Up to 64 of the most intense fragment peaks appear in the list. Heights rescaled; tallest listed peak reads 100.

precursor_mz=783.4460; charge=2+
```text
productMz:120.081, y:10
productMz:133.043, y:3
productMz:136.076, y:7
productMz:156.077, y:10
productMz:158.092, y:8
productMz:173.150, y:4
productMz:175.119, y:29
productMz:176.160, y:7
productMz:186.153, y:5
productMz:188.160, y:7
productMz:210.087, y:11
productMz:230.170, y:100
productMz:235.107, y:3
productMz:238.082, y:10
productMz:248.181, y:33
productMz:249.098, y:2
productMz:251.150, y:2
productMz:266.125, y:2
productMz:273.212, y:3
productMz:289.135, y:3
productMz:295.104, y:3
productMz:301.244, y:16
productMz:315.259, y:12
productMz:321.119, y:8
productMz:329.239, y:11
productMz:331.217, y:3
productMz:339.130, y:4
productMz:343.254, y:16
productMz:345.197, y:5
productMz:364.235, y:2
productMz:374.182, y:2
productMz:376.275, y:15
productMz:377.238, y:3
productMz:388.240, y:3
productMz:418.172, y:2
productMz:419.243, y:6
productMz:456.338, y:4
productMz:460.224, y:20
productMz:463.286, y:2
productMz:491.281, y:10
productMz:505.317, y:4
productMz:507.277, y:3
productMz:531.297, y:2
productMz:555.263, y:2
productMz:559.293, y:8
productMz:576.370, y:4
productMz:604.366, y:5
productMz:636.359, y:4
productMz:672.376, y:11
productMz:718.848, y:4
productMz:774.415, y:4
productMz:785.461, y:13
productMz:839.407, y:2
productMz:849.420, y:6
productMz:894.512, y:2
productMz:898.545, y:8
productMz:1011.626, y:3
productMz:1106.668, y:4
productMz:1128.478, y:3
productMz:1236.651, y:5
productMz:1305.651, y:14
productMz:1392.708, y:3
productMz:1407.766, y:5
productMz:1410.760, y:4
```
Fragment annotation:
175.12  y1+
555.26  y4+
894.51  y7+
1106.67  y9+
345.20  b1+
460.22  b2+
559.29  b3+
672.38  b4+
785.46  b5+
898.55  b6+
1011.63  b7+
158.09  y1-NH3+
531.30  a3+
364.24  int. ILH
230.17  cleaved tag
Candidates, best first:
#1 [+229.1629]-DDVIIILHQDR (very high)
Modified residues: a TMT 6/10/11-plex tag on the N-terminus | Molecular formula: C66[13C]4H117N18[15N]O21 | Calculated monoisotopic mass: 1564.8776 Da | Error: -0.1 ppm | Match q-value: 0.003 | Residues the ladder does not order: H8-D10

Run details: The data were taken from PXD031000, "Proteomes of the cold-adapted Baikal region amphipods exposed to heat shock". Sample conditions: organism: Eulimnogammarus cyaneus; material: whole body; mixed conditions: heat shock (24.6 °C, 24 h), control 6 °C before and after exposition, pooled reference. Protease: trypsin. The instrument in this experiment was Q Exactive. Charge deconvolution was applied to those fragments whose charge was readable.